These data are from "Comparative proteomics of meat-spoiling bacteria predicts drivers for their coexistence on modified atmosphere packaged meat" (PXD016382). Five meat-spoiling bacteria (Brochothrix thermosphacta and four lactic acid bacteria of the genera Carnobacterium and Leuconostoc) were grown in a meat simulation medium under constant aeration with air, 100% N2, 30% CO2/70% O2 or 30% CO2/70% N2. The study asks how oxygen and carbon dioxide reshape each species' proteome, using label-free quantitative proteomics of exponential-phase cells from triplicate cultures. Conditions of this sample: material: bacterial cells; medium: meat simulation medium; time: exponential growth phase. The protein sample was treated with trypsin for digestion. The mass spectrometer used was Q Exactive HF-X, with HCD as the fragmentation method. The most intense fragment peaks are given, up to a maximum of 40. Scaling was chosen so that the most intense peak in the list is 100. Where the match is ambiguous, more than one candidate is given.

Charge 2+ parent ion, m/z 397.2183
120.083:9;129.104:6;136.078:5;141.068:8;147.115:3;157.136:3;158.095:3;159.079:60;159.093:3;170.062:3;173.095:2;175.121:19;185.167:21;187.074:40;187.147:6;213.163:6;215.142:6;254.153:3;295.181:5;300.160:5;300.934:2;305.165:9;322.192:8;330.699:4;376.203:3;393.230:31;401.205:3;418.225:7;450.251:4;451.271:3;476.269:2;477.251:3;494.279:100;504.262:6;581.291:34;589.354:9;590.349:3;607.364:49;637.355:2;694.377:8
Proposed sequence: DALTAFR 99%
PTMs: none; Calculated mass: 792.4130 Da; Mass error: +11.4 ppm; Species: Carnobacterium maltaromaticum; Precursor neutral mass: 792.422 Da
Peaks accounted for: 494.279: y4 | 159.079: a2 | 607.364: y5 | 187.074: b2 | 393.230: y3 | 175.121: y1 | 305.165: y2-NH3 | 120.083: immonium F | 589.354: y5-H2O | 322.192: y2 | 215.142: LT internal | 187.147: LT-CO internal | 300.160: b3 | 295.181: y5-H2O++ | 330.699: y6-H2O++ | 158.095: y1-NH3 | 376.203: y3-NH3 | 477.251: y4-NH3 | 401.205: b4 | 476.269: y4-H2O | 173.095: TA internal